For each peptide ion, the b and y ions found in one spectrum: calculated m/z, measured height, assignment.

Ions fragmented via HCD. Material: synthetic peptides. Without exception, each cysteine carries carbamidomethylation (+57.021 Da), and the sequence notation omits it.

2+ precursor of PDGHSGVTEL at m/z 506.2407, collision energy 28
132.102 58 y1
213.087 14 b2
247.603 1 b5++
261.145 14 y2
270.108 2 b3
276.114 6 b6++
325.648 25 b7++
362.192 22 y3
376.172 44 b8++
407.167 24 b4
440.693 100 b9++
461.261 1 y4
494.199 17 b5
518.282 1 y5
551.221 24 b6
605.314 3 y6
650.289 89 b7
742.373 1 y7
751.337 60 b8
799.394 6 y8
880.380 67 b9
914.421 13 y9

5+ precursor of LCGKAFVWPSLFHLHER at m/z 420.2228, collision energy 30
175.119 31 y1
221.114 3 y3++
274.122 12 b2
277.656 6 y4++
304.162 16 y2
331.143 2 b3
346.185 73 y5++
379.205 16 y9+++
388.710 2 b7++
419.720 53 y6++
441.220 68 y3
459.238 7 b4
476.262 26 y7++
481.749 8 b8++
519.778 47 y8++
530.276 6 b5
530.276 6 b9++
554.305 100 y4
568.304 41 y9++
677.344 13 b6
691.363 59 y5
776.412 24 b7
838.432 31 y6
951.516 6 y7
962.492 2 b8
1038.548 8 y8

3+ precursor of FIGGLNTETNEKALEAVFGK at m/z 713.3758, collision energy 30
147.113 7 y1
204.134 10 y2
261.158 16 y5++
261.160 16 b2
318.181 3 b3
351.203 17 y3
375.203 3 b4
450.271 4 y4
521.308 5 y5
650.351 4 y6
653.854 4 y12++
763.435 3 y7
768.899 6 y14++
825.920 15 y15++
834.472 6 y8
882.462 6 y16++
910.973 7 y17++
939.484 100 y18++
962.567 4 y9
996.026 6 y19++
1205.652 2 y11
1306.700 5 y12

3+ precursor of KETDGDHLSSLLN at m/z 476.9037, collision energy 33
133.061 100 y1
246.145 6 y2
258.145 2 b2
392.167 18 b7++
448.709 15 b8++
474.219 4 b4
492.225 18 b9++
535.741 22 b10++
592.283 10 b11++
646.268 2 b6
648.825 1 b12++
783.327 7 b7
896.411 2 b8
983.443 1 b9
1070.475 2 b10
1183.559 2 b11

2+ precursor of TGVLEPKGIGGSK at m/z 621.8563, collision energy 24
147.113 4 y1
159.076 6 b2
234.145 3 y2
258.145 41 b3
291.166 2 y3
348.188 6 y4
371.229 17 b4
372.224 4 y8++
493.287 46 y10++
500.271 26 b5
518.293 8 y6
542.822 22 y11++
571.332 10 y12++
597.324 4 b6
646.388 2 y7
725.419 3 b7
743.441 100 y8
872.484 35 y9
895.525 4 b9
985.568 31 y10
1096.600 4 b12

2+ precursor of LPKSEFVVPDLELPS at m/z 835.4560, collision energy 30
106.050 1 y1
203.103 100 y2
211.144 3 b2
316.187 10 y3
339.239 1 b3
426.271 1 b4
450.763 1 b8++
555.314 2 b5
556.803 3 b10++
613.345 2 b11++
677.866 5 b12++
702.382 3 b6
734.408 1 b13++
770.393 5 y7
801.451 13 b7
869.461 1 y8
900.519 41 b8
997.572 1 b9
1112.599 3 b10
1225.683 3 b11
1354.725 12 b12
1467.809 16 b13

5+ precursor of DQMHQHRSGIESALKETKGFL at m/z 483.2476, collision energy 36
132.102 100 y1
244.093 30 b2
256.600 2 b4++
279.170 17 y2
336.192 2 y3
408.227 2 y11+++
411.740 22 y7++
440.535 2 b11+++
468.282 24 y8++
503.800 11 y9++
539.236 23 b9++
545.974 4 y15+++
547.316 39 y10++
565.334 21 y5
591.660 8 y16+++
595.778 12 b10++
611.838 8 y11++
634.346 15 y17+++
660.299 9 b11++
680.032 8 y18+++
694.377 29 y6
703.815 9 b12++
739.334 6 b13++
822.472 18 y7
935.556 4 y8

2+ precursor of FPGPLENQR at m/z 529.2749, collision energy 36
175.119 6 y1
245.128 9 b2
302.150 4 b3
303.178 3 y2
378.704 38 y6++
399.203 1 b4
407.214 7 y7++
417.220 15 y3
455.741 37 y8++
546.263 29 y4
641.329 1 b6
659.347 23 y5
756.400 39 y6
813.421 100 y7
910.474 13 y8

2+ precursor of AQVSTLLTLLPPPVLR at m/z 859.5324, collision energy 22
175.119 1 y1
200.103 1 b2
288.203 1 y2
299.171 1 b3
386.203 1 b4
484.324 1 y4
487.251 1 b5
581.377 3 y5
600.335 4 b6
678.430 100 y6
710.450 1 y13++
713.419 5 b7
791.514 25 y7
814.467 5 b8
904.598 7 y8
927.551 11 b9
1005.646 11 y9
1040.635 24 b10
1118.730 5 y10
1137.688 1 b11
1231.814 1 y11
1332.861 1 y12
1419.893 1 y13
1518.962 1 y14

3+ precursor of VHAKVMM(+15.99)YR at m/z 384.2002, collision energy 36
175.119 100 y1
218.637 10 b4++
237.135 60 b2
308.172 19 b3
338.182 68 y2
422.214 24 y6++
436.267 5 b4
457.733 4 y7++
485.218 27 y3
616.258 38 y4
715.327 40 y5
843.422 4 y6

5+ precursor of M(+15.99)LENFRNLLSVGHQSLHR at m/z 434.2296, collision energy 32
156.593 3 y2++
175.119 53 y1
259.809 6 y6+++
261.127 15 b2
312.178 34 y2
389.209 50 y6++
390.169 4 b3
404.195 5 b6++
416.239 6 y11+++
417.720 100 y7++
425.262 11 y3
461.216 31 b7++
467.254 32 y8++
510.770 98 y9++
512.294 57 y4
517.758 6 b8++
555.310 8 y14+++
567.312 10 y10++
593.324 6 y15+++
636.338 4 y16+++
640.353 92 y5
777.411 8 y6
834.433 37 y7
921.425 16 b7
1010.545 3 y17++

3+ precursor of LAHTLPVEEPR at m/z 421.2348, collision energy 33
136.589 4 y2++
175.119 61 y1
185.128 9 b2
212.121 2 b4++
268.663 2 b5++
272.172 81 y2
317.190 10 b6++
322.187 11 b3
363.693 7 y6++
401.214 29 y3
420.235 3 y7++
423.235 23 b4
530.257 100 y4
536.319 39 b5
629.325 22 y5
633.372 4 b6
726.378 9 y6
732.440 3 b7